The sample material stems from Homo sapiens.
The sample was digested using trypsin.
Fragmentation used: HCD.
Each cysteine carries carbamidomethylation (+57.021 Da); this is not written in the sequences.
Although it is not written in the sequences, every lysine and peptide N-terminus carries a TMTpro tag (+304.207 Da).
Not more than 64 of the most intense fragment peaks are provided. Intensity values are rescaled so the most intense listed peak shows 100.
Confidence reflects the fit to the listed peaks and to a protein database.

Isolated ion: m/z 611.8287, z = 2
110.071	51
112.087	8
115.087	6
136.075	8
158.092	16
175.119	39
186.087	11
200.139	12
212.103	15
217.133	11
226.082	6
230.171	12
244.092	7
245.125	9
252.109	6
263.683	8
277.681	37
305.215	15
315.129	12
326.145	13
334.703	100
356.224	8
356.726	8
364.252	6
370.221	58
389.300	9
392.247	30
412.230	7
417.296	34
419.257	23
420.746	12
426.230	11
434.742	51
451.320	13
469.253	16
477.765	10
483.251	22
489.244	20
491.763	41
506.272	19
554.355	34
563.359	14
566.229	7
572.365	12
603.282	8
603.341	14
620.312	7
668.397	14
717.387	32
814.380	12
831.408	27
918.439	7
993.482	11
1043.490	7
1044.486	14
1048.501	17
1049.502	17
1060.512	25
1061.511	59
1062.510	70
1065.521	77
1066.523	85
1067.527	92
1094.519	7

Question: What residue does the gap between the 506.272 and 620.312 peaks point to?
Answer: A gap of 114.040 fits asparagine (N), residue mass 114.043.

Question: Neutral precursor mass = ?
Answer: It is 1221.643 Da, since (m/z − 1.00728) × 2 gives that value.

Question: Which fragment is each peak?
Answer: y1 +R = 175.12 | y4 +PFS = 506.27 | y5 +N = 620.31 | y7 +PN = 831.41 | b1 +S = 392.25 | b3 +PN = 603.34 | b4 +N = 717.39 | y1-NH3 = 158.09 | y2-NH3 = 245.13 | y4-NH3 = 489.24 | y5-NH3 = 603.28 | y7-NH3 = 814.38 | a1 = 364.25 | imm R-NH3 = 112.09 | tag ion = 305.22

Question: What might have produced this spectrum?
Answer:
1. SPNNPFSR, 90%